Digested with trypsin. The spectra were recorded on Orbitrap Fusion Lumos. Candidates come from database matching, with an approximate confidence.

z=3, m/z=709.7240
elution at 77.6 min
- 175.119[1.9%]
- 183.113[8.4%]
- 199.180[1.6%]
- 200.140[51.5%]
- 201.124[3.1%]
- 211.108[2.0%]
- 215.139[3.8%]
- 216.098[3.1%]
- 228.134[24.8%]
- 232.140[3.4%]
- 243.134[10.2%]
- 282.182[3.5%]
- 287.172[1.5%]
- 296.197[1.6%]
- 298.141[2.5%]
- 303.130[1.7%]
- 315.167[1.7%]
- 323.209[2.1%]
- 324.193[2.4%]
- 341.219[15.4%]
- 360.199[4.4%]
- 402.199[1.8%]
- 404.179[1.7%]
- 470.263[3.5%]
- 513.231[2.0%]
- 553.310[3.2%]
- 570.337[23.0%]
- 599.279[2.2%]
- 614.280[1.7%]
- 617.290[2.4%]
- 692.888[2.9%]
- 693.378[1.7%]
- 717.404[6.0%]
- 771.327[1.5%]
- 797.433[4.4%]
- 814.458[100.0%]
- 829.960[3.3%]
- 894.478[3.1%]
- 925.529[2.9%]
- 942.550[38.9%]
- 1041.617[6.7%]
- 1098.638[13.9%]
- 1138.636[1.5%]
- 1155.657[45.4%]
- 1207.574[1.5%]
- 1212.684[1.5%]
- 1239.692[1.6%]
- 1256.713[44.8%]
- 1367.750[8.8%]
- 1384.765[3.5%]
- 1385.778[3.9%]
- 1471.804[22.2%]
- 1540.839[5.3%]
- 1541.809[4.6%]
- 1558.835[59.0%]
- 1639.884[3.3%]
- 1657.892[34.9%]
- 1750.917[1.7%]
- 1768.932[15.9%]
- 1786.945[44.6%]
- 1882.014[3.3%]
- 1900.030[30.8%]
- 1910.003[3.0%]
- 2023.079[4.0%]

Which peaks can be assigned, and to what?
y7+ 814.458
y15+ 1558.835
a2+ 200.140
y11+ 1155.657
y12+ 1256.713
y17+ 1786.945
y8+ 942.550
y16+ 1657.892
y18+ 1900.030
b2+ 228.134
y5+ 570.337
y14+ 1471.804
y17-H2O+ 1768.932
b3+ 341.219
y10+ 1098.638
int. IE 243.134
y13-NH3+ 1367.750
y9+ 1041.617
y6+ 717.404
y15-NH3+ 1541.809
y7-NH3+ 797.433
y3+ 360.199
y13+ isotope 1385.778
int. IE-CO 215.139
b4+ 470.263
y13+ 1384.765
y2+ 232.140
y16-H2O+ 1639.884
y18-H2O+ 1882.014
y5-NH3+ 553.310
int. SQ 216.098
y13++ 692.888
y8-NH3+ 925.529
b3-NH3+ 324.193
b3-H2O+ 323.209
b2-NH3+ 211.108
y1+ 175.119
int. VSSQ 402.199
int. SSQT 404.179
int. SSQ 303.130
int. TGGV 315.167
y12-NH3+ 1239.692
y11-NH3+ 1138.636

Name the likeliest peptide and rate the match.
1) NLIEVSSQTGGVKPFPIQGR (0.99)

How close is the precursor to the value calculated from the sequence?
The calculated m/z is 709.7234, so the error is +0.8 ppm.